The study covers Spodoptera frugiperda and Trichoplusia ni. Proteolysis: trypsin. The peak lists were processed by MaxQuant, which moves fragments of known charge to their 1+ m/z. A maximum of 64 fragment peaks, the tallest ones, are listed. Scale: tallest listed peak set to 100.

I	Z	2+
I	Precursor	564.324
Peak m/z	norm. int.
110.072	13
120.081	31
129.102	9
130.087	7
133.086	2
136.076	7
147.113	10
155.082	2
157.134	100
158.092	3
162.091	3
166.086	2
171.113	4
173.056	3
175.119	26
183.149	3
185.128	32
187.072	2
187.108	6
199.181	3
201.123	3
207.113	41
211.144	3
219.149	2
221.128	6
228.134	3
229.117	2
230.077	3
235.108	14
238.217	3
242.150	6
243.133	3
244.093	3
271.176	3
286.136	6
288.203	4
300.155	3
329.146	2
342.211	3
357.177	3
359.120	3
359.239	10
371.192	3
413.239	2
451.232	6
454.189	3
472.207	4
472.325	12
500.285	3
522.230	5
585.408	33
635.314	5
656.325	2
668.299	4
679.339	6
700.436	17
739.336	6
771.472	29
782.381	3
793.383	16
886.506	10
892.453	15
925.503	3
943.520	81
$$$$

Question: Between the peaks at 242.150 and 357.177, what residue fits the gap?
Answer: Peak-to-peak difference 115.027; matches aspartate (D), residue mass 115.027.

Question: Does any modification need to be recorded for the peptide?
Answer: No, nothing to report.

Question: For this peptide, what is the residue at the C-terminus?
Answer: R (arginine).

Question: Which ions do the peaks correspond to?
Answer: y1 +R 175.119 | y2 +L 288.203 | y3 +A 359.239 | y4 +L 472.325 | y5 +L 585.408 | y6 +D 700.436 | y7 +A 771.472 | y8 +D 886.506 | y9 +G 943.520 | b2 +AL 185.128 | b3 +G 242.150 | b4 +D 357.177 | b7 +ADL 656.325 | y1-NH3 158.092 | y2-NH3 271.176 | y3-NH3 342.211 | y9-H2O 925.503 | a2 157.134 | internal LG 171.113 | internal GD 173.056 | internal DA 187.072 | internal DL-CO 201.123 | internal DL 229.117 | internal GDA 244.093 | internal ADL 300.155 | internal GDAD 359.120 | internal ADLL 413.239

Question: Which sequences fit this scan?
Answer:
  ALGDADLLALR [99%]

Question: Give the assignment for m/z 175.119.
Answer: What appears at m/z 175.119 is y1, namely the last residue (R), charge 1+.

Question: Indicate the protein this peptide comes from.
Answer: glucuronosyl-galactosyl-proteoglycan 4-alpha-N-acetylglucosaminyltransferase (SFRICE_000769, A0A2H1V242, Spodoptera frugiperda), residues 499 to 509 (not unique: other genes encoding it, 2).

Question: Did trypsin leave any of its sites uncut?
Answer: None were missed.

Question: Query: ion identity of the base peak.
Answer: Assignment for m/z 157.134: a2, i.e. the first 2 residues (AL), charge 1+, minus CO.